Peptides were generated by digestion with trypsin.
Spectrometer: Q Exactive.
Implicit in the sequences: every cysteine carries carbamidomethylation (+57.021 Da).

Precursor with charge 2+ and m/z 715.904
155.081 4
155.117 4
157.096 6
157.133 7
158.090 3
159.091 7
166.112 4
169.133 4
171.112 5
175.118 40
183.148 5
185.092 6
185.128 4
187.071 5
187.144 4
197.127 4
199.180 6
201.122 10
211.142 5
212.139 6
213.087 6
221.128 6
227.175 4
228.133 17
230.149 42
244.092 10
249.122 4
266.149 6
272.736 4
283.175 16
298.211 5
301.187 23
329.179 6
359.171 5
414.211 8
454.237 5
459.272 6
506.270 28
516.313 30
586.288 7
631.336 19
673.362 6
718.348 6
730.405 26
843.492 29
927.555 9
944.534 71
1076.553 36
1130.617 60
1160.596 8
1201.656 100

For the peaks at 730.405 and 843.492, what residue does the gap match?
Difference 113.087, in line with leucine or isoleucine (L/I) (residue mass 113.084).

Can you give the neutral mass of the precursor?
Using (m/z − 1.00728) × 2, the mass is 1429.793 Da.

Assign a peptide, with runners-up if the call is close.
TKAWTLVDIVER, probability 0.99

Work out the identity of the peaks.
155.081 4 ?
155.117 4 ?
157.096 6 ?
157.133 7 ?
158.090 3 y(1)-NH3
159.091 7 imm(W)
166.112 4 ?
169.133 4 ?
171.112 5 ?
175.118 40 y(1)
183.148 5 ?
185.092 6 ?
185.128 4 ?
187.071 5 ?
187.144 4 ?
197.127 4 ?
199.180 6 ?
201.122 10 ?
211.142 5 ?
212.139 6 b(2)-H2O
213.087 6 ?
221.128 6 ?
227.175 4 ?
228.133 17 ?
230.149 42 b(2)
244.092 10 ?
249.122 4 ?
266.149 6 ?
272.736 4 ?
283.175 16 b(3)-H2O
298.211 5 ?
301.187 23 b(3)
329.179 6 ?
359.171 5 int. AWT
414.211 8 ?
454.237 5 ?
459.272 6 ?
506.270 28 b(9)-NH3++
516.313 30 y(4)
586.288 7 ?
631.336 19 y(5)
673.362 6 ?
718.348 6 ?
730.405 26 y(6)
843.492 29 y(7)
927.555 9 ?
944.534 71 y(8)
1076.553 36 ?
1130.617 60 y(9)
1160.596 8 ?
1201.656 100 y(10)

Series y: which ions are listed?
y1, y4, y5, y6, y7, y8, y9 and y10.

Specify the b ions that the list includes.
b2 and b3.

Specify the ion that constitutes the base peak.
m/z 1201.656: y(10), the last 10 residues (AWTLVDIVER), charge 1+.

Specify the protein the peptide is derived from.
Small ribosomal subunit protein uS17 (rpsQ, Q9HWE4), residues 73 to 84.